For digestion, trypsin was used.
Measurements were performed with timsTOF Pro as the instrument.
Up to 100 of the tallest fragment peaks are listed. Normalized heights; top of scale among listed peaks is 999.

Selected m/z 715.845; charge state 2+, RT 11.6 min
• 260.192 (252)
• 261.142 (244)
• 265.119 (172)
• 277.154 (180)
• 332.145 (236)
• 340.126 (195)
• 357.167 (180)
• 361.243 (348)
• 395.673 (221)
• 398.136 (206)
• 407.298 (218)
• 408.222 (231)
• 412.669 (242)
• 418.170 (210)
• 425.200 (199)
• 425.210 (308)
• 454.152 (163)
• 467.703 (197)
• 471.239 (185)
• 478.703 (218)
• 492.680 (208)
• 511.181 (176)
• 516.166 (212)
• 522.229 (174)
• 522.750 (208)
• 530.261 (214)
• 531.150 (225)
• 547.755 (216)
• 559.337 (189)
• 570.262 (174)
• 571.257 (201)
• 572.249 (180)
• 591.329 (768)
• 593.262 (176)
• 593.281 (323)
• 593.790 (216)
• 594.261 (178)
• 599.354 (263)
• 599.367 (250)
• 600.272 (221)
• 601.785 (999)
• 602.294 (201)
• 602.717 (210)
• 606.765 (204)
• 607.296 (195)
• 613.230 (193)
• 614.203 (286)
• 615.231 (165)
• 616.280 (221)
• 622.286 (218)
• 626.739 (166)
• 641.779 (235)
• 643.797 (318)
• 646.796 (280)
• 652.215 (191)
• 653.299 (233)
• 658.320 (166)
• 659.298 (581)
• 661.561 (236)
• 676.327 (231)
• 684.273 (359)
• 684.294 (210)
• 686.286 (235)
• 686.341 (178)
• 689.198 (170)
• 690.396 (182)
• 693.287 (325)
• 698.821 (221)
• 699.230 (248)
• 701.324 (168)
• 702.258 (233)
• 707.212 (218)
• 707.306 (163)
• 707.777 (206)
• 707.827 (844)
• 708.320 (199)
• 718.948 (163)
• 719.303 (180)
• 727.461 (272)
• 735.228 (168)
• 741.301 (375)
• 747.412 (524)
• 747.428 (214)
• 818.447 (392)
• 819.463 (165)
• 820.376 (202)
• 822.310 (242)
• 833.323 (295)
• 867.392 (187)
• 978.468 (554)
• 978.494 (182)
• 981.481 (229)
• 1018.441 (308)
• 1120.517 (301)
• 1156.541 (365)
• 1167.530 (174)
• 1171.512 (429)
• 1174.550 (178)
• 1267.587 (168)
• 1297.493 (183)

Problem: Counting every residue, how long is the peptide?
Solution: Number of residues: 13.

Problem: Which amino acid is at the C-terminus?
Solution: Lysine [K].

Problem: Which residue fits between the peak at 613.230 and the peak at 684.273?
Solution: For a gap of 71.043, the match is alanine (A), with residue mass 71.037.

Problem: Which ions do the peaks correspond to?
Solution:
m/z 260.192: y2
m/z 332.145: int TET
m/z 361.243: y3
m/z 591.329: y5
m/z 593.281: y11-NH3^2
m/z 601.785: y11^2
m/z 613.230: b5
m/z 659.298: y12^2
m/z 684.273: b6
m/z 690.396: y6
m/z 741.301: b7
m/z 747.428: y7
m/z 818.447: y8
m/z 978.494: y9
m/z 1171.512: b11

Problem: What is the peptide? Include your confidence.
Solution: LDSHC[+57.0215]AGVTETLK
How sure: 0.99

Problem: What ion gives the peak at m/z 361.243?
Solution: m/z 361.243 is due to y3, that is, the last 3 residues (TLK), charge 1+.

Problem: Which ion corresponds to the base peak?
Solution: m/z 601.785 = y11^2; the last 11 residues (SHCAGVTETLK), charge 2+.

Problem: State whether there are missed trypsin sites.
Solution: No missed cleavages.